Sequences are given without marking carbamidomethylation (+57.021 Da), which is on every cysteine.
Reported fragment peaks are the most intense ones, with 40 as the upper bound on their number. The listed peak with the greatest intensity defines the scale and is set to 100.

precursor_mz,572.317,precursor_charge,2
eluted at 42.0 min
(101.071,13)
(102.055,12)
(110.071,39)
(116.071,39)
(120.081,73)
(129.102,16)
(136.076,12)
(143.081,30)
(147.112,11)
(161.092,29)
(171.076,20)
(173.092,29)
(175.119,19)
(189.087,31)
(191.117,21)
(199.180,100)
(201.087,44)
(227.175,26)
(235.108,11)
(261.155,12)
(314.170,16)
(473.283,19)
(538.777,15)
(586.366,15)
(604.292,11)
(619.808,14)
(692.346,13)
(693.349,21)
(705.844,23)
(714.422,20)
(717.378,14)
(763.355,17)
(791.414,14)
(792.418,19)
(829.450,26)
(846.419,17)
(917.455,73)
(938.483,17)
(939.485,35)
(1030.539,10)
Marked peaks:
| m/z | ion |
|---|---|
| 147.112 | y1 +K |
| 261.155 | y2 +N |
| 604.292 | y5 +DDL |
| 717.378 | y6 +L |
| 846.419 | y7 +E |
| 917.455 | y8 +A |
| 1030.539 | y9 +I |
| 227.175 | b2 +II |
| 129.102 | y1-H2O |
| 199.180 | a2 |
| 314.170 | internal-IAE |
| 102.055 | E immonium |
Peptide matches:
1. IIAELDDLNK | very high, 99%
Elemental formula: C50H86N12O18
Matched intensity: 32%
Cleavages seen: 7 of 9
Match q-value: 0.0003
Taxon: Mycobacterium tuberculosis
Residues whose order the peaks leave open: D6-L8

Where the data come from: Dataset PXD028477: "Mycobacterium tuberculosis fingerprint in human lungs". The study's record names Homo sapiens and Mycobacterium tuberculosis H37Rv. The sample: material: exhaled breath condensate; extract: total protein, trypsin digest. Enzyme: trypsin. Run on Q Exactive HF-X.